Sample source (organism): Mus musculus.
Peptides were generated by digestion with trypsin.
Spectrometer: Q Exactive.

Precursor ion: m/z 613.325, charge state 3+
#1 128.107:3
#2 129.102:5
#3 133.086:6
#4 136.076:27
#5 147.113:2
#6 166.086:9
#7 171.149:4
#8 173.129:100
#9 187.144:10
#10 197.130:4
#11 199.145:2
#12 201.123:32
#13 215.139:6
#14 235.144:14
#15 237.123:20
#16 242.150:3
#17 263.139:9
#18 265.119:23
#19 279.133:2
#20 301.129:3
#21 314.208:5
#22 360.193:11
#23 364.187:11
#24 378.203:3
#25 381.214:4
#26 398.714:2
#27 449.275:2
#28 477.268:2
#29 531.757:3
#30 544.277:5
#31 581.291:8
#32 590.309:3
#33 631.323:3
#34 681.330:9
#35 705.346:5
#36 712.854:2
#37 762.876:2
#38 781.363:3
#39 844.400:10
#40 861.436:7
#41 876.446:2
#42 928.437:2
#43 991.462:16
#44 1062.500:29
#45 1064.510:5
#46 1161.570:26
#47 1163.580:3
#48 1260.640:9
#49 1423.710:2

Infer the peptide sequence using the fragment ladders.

The neutral mass is 1836.953 Da for the 3+ precursor at m/z 613.325.

Here is the y series, read from the C-terminus and starting from water plus a proton (19.018):
y1 147.113: +128.095 = K
y3 381.214: +234.101 = perhaps A + Y, or F + S, or H + P (order unknown)
y4 544.277: +163.063 = Y
y5 681.330: +137.053 = H
y6 844.400: +163.070 = Y
y7 991.462: +147.062 = F
y8 1062.500: +71.038 = A
y9 1161.570: +99.070 = V
y10 1260.640: +99.070 = V
y11 1423.710: +163.070 = Y
MH+ - last y ion: 414.25 = an unassigned stretch

b ladder from the N-terminus, baseline proton = 1.007:
b2 201.123: +200.116 = perhaps L/I + S, or T + V (order unknown)
b3 314.208: +113.085 = L/I

Joining the ladders at b 314.208 and y 1423.710: 101.05 = T

Combined: [200.116]LTYVVAFYHY[234.101]K. These steps give only the mass of each gap. Any L could be I.

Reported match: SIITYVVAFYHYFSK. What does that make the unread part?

The gap of 200.116 is SI, calculated 200.116.
The gap of 234.101 is FS, calculated 234.100.
Total: 1836.945 Da calculated, 1836.953 Da from the precursor.

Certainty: 99%
Fragment ions: 129.102 -> y1-H2O, 136.076 -> Imm-Y, 147.113 -> y1, 171.149 -> int VV-CO, 173.129 -> a2, 187.144 -> int IT-CO, 197.130 -> int IT-H2O, 199.145 -> int VV, 201.123 -> b2, 215.139 -> int IT, 235.144 -> int YV-CO, 237.123 -> int TY-CO, 263.139 -> int YV, 265.119 -> int TY, 301.129 -> int YH, 314.208 -> b3, 360.193 -> int ITY-H2O, 364.187 -> y3-NH3, 378.203 -> int ITY, 381.214 -> y3, 477.268 -> int ITYV, 531.757 -> y8++, 544.277 -> y4, 581.291 -> y9++, 681.330 -> y5, 762.876 -> y12++, 844.400 -> y6, 991.462 -> y7, 1062.500 -> y8, 1161.570 -> y9, 1260.640 -> y10, 1423.710 -> y11